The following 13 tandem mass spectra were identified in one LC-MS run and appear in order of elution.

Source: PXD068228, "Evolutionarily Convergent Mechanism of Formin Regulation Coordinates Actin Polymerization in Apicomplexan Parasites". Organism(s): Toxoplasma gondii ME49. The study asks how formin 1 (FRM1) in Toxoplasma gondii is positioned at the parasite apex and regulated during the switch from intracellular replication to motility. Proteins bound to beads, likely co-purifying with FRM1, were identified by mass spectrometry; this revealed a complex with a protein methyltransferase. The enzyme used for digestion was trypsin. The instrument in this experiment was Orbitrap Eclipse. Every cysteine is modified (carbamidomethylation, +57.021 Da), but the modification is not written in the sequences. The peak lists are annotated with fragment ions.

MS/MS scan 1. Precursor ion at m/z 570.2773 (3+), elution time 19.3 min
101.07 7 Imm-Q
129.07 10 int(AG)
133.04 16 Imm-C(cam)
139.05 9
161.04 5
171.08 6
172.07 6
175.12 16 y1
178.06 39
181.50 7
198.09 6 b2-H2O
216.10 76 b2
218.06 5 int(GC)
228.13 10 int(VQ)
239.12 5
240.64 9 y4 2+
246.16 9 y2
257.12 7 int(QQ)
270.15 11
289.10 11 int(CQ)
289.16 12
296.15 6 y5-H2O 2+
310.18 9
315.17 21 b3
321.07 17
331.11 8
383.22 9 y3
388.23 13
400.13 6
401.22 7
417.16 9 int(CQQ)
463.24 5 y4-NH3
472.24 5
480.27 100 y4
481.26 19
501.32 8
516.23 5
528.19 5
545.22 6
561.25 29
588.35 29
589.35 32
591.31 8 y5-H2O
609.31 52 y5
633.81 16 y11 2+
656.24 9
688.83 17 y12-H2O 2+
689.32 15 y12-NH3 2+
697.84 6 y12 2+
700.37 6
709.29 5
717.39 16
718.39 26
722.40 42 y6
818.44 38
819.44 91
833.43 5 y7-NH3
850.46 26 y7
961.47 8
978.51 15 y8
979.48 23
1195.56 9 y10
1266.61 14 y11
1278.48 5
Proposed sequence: TNVQAGCQQIEPHAR [0.99]
PTMs: only the fixed ones
Formula: C69H113N25O24S
Calculated mass: 1707.8111 Da
Explained intensity: 51%
Precursor neutral mass: 1707.810 Da

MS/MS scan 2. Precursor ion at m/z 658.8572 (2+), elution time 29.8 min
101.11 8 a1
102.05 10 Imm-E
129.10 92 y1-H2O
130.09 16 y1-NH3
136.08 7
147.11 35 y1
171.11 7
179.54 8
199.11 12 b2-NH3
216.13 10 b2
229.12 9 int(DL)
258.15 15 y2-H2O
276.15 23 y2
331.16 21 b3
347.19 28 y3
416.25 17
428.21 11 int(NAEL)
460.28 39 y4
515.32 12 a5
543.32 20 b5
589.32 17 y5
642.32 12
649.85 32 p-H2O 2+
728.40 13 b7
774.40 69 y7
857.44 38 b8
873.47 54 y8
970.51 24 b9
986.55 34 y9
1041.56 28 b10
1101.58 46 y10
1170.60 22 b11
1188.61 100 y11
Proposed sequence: KSDLVNAELAEK [0.99]
PTMs: none
Formula: C56H97N15O21
Calculated mass: 1315.6983 Da
Explained intensity: 94%
Precursor neutral mass: 1315.700 Da

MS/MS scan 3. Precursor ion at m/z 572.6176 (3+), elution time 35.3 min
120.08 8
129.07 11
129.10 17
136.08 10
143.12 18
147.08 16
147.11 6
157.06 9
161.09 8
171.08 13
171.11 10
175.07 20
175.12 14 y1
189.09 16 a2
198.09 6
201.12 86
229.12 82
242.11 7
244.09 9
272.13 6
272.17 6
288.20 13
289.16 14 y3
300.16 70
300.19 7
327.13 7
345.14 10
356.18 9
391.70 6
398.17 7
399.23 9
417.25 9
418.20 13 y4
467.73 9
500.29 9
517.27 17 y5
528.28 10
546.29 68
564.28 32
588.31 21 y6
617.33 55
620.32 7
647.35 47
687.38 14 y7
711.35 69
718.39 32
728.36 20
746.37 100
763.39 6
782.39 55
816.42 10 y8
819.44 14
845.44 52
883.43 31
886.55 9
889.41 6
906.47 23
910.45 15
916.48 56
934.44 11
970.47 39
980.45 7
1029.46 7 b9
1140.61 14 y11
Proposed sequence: DTCAKPQVEVAVEGGR [0.90]
PTMs: only the fixed ones
Formula: C70H118N22O26S
Calculated mass: 1714.8308 Da
Explained intensity: 10%
Precursor neutral mass: 1714.831 Da
Likely interfering peptide: DLAVEAPTGSGK, charge 2, m/z 572.80; its peaks: y1 (147.11) | b2 (229.12) | b3 (300.16) | y6 (546.29) | y7 (617.33) | y8 (746.37) | y9 (845.44) | y10 (916.48)

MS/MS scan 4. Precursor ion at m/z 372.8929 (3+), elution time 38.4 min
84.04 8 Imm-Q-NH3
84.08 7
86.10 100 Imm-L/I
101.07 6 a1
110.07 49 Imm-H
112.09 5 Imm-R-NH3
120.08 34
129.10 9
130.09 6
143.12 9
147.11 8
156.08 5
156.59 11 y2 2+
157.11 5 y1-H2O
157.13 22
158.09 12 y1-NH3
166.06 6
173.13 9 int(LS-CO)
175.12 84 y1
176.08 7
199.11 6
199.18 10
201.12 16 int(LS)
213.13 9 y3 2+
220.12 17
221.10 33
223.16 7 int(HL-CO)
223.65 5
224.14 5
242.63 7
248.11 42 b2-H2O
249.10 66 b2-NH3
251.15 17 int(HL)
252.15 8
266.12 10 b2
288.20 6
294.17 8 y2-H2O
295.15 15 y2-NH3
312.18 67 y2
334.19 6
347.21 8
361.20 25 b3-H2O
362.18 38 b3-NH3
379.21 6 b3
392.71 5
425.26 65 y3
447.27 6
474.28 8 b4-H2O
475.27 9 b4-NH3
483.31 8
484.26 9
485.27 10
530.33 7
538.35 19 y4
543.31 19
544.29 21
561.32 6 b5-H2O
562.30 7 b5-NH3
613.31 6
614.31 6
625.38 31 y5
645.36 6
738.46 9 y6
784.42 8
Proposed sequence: QHLLSLLHR [0.99]
PTMs: none
Formula: C50H85N17O12
Calculated mass: 1115.6564 Da
Explained intensity: 70%
Precursor neutral mass: 1115.657 Da

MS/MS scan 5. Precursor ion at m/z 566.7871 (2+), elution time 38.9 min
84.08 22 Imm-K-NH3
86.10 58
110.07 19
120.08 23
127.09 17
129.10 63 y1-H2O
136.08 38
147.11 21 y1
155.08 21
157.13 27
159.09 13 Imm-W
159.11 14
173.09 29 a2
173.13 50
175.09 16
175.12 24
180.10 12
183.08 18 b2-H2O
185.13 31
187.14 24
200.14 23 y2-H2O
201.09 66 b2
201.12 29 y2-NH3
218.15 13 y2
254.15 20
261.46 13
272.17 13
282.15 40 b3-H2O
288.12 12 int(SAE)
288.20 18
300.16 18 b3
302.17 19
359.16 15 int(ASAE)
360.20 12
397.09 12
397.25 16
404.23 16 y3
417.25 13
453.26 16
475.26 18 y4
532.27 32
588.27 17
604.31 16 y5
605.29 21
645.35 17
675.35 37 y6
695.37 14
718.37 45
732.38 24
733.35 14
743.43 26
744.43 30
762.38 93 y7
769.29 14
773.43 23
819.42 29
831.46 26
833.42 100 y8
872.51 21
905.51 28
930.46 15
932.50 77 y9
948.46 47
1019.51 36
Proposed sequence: EAVASAEAWAK [0.99]
PTMs: none
Formula: C50H77N13O17
Calculated mass: 1131.5560 Da
Explained intensity: 42%
Precursor neutral mass: 1131.560 Da

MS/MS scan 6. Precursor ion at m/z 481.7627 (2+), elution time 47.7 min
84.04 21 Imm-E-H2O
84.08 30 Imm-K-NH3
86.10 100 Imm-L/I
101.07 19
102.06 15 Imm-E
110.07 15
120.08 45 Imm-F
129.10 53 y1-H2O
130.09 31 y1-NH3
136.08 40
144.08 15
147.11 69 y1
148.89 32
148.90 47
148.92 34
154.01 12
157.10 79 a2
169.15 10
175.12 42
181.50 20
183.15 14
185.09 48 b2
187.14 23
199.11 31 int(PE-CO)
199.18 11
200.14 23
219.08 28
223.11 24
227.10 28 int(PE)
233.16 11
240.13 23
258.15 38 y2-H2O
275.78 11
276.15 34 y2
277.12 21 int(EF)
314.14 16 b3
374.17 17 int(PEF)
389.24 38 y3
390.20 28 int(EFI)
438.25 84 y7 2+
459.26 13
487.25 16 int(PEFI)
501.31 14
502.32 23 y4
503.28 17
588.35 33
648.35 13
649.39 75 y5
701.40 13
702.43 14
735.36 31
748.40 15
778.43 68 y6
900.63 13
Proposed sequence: SPEFIIEK [0.99]
PTMs: none
Formula: C45H71N9O14
Calculated mass: 961.5120 Da
Explained intensity: 61%
Precursor neutral mass: 961.511 Da

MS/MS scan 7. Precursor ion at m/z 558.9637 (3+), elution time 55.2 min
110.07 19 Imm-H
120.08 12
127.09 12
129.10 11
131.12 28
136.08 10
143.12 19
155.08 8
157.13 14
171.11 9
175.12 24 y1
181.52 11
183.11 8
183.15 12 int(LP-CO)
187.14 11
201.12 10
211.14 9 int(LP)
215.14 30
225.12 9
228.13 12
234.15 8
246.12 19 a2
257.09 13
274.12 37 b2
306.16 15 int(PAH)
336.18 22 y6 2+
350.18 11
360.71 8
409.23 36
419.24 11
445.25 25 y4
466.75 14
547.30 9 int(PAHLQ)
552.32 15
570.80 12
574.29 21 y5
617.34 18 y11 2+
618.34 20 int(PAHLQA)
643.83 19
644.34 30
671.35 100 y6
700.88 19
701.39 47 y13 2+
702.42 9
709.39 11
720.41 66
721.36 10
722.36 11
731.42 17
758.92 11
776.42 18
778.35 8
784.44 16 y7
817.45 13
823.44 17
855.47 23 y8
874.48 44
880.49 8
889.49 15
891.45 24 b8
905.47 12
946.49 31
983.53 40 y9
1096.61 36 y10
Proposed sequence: LCPAHLQALPEVGNR [0.99]
PTMs: only the fixed ones
Formula: C72H119N23O21S
Calculated mass: 1673.8672 Da
Explained intensity: 43%
Precursor neutral mass: 1673.869 Da

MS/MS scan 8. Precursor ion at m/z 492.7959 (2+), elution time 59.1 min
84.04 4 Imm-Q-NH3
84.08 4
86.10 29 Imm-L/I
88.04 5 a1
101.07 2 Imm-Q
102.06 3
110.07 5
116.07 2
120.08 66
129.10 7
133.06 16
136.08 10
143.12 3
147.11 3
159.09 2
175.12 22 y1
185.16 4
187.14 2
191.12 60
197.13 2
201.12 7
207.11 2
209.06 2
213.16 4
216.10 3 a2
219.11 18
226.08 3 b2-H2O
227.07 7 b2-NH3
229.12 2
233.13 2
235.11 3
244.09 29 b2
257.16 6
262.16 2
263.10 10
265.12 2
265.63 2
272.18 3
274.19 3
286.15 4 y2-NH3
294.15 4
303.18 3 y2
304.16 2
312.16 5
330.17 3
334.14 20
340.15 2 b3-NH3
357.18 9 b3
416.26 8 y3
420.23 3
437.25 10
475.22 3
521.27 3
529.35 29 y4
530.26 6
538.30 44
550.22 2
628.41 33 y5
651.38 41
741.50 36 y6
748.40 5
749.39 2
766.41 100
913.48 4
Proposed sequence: DQLVLLQR [0.99]
PTMs: none
Formula: C43H77N13O13
Calculated mass: 983.5764 Da
Explained intensity: 31%
Precursor neutral mass: 983.577 Da

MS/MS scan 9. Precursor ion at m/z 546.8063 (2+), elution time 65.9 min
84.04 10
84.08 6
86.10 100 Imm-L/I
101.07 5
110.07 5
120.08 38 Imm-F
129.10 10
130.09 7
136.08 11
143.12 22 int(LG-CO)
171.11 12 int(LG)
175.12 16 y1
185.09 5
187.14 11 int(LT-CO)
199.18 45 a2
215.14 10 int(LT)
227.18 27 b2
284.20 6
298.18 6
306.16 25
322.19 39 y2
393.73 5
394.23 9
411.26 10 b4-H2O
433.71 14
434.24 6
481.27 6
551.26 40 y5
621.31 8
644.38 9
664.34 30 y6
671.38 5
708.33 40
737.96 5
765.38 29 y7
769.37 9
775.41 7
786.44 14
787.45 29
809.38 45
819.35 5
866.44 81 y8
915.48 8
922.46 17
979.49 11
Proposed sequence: LLTTLGGDFR [0.99]
PTMs: none
Formula: C49H81N13O15
Calculated mass: 1091.5975 Da
Explained intensity: 59%
Precursor neutral mass: 1091.598 Da

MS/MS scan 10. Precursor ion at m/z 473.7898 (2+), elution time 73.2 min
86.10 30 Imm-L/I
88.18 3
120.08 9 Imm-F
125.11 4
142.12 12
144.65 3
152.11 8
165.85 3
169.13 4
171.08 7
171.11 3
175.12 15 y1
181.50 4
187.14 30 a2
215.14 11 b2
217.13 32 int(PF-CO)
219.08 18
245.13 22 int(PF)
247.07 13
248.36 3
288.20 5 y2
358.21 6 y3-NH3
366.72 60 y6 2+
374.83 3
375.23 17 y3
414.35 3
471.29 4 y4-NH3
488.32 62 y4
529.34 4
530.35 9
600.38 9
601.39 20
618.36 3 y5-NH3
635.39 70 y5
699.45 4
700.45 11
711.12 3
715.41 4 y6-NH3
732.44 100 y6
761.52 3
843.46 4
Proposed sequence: LTPFLSIR [0.99]
PTMs: none
Formula: C45H75N11O11
Calculated mass: 945.5648 Da
Explained intensity: 75%
Precursor neutral mass: 945.565 Da

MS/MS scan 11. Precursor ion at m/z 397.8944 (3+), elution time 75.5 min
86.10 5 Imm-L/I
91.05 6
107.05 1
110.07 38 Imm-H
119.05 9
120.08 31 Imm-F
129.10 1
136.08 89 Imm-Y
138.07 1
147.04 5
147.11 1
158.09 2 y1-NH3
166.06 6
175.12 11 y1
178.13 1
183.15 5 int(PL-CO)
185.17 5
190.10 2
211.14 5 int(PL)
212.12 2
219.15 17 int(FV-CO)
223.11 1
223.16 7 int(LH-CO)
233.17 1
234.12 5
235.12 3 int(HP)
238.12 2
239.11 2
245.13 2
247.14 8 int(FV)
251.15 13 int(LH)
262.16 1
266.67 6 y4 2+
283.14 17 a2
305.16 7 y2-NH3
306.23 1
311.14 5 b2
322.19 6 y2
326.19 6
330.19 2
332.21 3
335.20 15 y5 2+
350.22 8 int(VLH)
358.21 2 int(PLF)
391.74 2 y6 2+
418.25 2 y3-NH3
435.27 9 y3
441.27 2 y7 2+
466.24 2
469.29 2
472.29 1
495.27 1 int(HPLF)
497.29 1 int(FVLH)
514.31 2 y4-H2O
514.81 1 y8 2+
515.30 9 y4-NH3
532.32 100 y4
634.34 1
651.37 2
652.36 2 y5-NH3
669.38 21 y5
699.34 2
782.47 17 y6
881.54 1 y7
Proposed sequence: YFVLHPLFR [0.99]
PTMs: none
Formula: C61H86N14O11
Calculated mass: 1190.6600 Da
Explained intensity: 86%
Precursor neutral mass: 1190.661 Da

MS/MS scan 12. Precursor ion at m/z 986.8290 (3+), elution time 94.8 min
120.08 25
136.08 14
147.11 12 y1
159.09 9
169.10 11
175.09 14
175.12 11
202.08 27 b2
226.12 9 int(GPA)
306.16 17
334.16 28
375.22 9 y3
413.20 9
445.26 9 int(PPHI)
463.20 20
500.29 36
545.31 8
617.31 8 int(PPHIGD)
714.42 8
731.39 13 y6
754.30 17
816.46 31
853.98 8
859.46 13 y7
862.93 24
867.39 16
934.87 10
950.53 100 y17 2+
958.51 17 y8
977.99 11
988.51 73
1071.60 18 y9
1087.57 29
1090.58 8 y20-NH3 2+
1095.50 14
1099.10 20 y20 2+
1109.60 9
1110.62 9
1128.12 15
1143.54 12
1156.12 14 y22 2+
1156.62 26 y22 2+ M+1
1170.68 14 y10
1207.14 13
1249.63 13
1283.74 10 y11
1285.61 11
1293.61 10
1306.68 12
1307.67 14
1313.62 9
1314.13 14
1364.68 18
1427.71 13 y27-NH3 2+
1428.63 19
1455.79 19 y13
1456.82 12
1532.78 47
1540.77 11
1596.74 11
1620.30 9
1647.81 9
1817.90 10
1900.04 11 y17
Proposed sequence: SNTDETGGPAEPPHIGDIVIVQNLEDLK [0.90]
PTMs: none
Formula: C127H204N34O47
Calculated mass: 2957.4618 Da
Explained intensity: 34%
Precursor neutral mass: 2957.465 Da

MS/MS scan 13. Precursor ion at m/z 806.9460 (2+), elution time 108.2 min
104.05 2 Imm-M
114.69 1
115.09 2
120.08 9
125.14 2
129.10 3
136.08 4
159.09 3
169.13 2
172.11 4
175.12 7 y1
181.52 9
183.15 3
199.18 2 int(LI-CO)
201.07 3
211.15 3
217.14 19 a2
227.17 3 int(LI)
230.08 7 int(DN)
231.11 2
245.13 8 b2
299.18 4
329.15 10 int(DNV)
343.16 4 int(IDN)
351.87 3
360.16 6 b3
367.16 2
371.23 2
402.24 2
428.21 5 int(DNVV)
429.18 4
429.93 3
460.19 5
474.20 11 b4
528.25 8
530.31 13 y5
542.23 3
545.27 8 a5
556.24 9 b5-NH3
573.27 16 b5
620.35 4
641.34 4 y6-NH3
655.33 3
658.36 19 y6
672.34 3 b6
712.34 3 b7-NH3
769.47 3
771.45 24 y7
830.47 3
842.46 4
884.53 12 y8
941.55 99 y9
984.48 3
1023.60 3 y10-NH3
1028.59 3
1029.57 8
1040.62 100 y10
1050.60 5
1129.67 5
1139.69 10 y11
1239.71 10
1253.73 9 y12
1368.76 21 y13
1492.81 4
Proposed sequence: MIDNVVGLIQGALNR [0.99]
PTMs: none
Formula: C69H121N21O21S
Calculated mass: 1611.8767 Da
Explained intensity: 76%
Precursor neutral mass: 1611.877 Da